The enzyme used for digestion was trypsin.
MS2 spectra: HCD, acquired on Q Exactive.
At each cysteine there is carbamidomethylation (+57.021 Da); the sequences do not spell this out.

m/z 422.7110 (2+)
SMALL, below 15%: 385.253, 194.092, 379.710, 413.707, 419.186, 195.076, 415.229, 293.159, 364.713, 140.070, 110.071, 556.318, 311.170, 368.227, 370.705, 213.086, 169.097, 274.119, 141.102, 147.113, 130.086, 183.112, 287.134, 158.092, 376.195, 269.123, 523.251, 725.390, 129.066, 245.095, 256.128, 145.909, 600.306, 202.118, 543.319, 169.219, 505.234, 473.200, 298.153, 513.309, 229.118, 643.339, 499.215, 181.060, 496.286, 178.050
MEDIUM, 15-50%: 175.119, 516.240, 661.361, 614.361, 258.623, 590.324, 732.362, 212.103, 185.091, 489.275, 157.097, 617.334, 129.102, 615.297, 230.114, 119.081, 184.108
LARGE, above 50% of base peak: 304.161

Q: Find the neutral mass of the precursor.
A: Applying (m/z − 1.00728) × 2 yields 843.407 Da.

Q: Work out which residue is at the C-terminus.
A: Residue: arginine (R).

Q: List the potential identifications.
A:
1. QTVPDER 0.98

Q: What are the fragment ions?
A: 158.09 -> y_1-NH3, 175.12 -> y_1, 202.12 -> a_2, 212.10 -> b_2-H2O, 213.09 -> b_2-NH3, 230.11 -> b_2, 258.62 -> y_4++, 287.13 -> y_2-NH3, 304.16 -> y_2, 311.17 -> b_3-H2O, 413.71 -> parent-H2O++, 419.19 -> y_3, 499.22 -> y_4-NH3, 516.24 -> y_4, 523.25 -> b_5-H2O

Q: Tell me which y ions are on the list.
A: y1, y2, y3 and y4.